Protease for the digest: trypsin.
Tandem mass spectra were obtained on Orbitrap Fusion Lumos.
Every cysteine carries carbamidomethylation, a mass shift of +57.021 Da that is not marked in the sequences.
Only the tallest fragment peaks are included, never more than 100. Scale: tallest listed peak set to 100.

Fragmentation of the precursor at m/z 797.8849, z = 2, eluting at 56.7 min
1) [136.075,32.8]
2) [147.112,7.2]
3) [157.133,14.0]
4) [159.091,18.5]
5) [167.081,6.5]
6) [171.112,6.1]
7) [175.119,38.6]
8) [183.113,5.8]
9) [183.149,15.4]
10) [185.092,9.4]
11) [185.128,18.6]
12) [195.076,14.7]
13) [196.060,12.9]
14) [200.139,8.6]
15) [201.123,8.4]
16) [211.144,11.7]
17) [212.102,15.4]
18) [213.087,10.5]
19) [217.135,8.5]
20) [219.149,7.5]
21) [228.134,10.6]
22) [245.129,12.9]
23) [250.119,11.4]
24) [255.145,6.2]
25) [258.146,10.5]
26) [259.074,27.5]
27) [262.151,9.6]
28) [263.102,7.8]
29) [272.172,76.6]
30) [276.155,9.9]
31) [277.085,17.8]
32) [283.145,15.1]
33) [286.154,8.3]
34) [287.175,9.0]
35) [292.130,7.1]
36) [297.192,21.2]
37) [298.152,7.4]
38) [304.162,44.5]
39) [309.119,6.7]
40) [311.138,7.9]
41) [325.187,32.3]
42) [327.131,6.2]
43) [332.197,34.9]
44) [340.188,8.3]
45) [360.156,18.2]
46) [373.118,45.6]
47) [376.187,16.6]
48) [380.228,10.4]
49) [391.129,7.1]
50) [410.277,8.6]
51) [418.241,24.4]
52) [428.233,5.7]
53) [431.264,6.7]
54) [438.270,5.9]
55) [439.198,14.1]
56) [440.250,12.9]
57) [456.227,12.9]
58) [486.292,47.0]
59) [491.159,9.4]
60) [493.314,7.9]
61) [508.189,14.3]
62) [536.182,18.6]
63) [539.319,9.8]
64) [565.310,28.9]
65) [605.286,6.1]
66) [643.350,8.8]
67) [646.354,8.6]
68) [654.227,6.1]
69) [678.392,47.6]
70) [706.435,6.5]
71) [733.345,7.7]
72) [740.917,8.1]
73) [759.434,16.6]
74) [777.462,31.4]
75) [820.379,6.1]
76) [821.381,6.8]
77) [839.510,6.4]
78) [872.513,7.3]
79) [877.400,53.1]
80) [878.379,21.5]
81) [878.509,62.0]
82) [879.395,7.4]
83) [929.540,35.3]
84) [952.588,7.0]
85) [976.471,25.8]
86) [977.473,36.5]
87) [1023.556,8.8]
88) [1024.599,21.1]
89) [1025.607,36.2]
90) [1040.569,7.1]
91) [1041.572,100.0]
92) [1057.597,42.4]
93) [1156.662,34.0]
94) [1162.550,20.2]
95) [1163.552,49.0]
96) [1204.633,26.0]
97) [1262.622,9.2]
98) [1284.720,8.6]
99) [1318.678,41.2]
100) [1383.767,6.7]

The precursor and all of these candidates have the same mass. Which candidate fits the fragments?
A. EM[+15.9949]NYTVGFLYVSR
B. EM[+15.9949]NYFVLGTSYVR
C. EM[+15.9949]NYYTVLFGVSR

Answer: C
b and y ions matched to peaks: 7 for A, 6 for B and 12 for C.

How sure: 99%
Fragment matches: 136.075 -> immonium Y, 175.119 -> y1, 213.087 -> b2-CH4SO, 259.074 -> b2-H2O, 262.151 -> y2, 277.085 -> b2, 327.131 -> b3-CH4SO, 373.118 -> b3-H2O, 380.228 -> y7-H2O++, 391.129 -> b3, 418.241 -> y4, 536.182 -> b4-H2O, 565.310 -> y5, 678.392 -> y6, 777.462 -> y7, 878.509 -> y8, 1023.556 -> y9-H2O, 1041.572 -> y9, 1204.633 -> y10, 1318.678 -> y11